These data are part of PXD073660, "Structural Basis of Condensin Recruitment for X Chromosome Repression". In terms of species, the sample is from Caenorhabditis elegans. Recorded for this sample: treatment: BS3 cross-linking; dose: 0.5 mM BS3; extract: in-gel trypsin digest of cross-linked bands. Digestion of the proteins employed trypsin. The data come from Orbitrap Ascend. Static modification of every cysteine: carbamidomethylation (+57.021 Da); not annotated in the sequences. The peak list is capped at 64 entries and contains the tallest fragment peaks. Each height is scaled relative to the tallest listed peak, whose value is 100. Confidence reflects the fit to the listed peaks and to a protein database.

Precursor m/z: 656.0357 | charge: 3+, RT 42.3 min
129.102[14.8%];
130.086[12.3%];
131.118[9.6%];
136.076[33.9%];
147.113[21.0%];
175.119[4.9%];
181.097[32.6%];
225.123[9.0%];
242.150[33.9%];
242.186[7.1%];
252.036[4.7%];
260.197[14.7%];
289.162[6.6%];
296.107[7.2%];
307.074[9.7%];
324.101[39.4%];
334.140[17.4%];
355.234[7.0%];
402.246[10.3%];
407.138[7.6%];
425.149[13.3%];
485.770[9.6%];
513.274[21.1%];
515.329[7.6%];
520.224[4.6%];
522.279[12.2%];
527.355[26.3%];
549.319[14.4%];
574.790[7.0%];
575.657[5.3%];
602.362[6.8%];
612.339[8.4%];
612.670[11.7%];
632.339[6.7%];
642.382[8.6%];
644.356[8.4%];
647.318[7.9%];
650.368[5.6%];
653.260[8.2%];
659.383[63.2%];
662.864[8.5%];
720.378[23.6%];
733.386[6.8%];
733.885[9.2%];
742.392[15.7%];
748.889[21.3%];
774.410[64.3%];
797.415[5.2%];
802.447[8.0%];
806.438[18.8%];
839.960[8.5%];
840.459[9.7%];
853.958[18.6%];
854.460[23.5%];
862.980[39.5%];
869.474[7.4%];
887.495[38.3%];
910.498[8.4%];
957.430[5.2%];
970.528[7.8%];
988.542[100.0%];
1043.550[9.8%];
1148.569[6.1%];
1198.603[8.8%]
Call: LQLKQEEIRADN[Deamidated]GPIIK 0.99
PTMs: deamidation on N12 | Formula: C86H148N24O28 | Calculated monoisotopic mass: 1965.0895 Da | Error: -2.1 ppm | From protein: Chromosome condensation protein dpy-27 (dpy-27, P48996) | Protein positions: 807-823 | Precursor neutral mass: 1965.085 Da
Fragment ions: 129.102 (y1-H2O); 130.086 (y1-NH3); 147.113 (y1); 225.123 (b2-NH3); 242.150 (b2); 242.186 (y2-H2O); 260.197 (y2); 355.234 (b3); 527.355 (y5); 549.319 (y10(2+)); 575.657 (y15(3+)); 642.382 (y6); 650.368 (prec-NH3(3+)); 662.864 (b11(2+)); 720.378 (b12(2+)); 733.386 (y13-H2O(2+)); 733.885 (y13-NH3(2+)); 742.392 (y13(2+)); 748.889 (b13(2+)); 797.415 (b14(2+)); 806.438 (y14(2+)); 853.958 (b15(2+)); 854.460 (y15-NH3(2+)); 862.980 (y15(2+)); 869.474 (b7); 910.498 (b16(2+))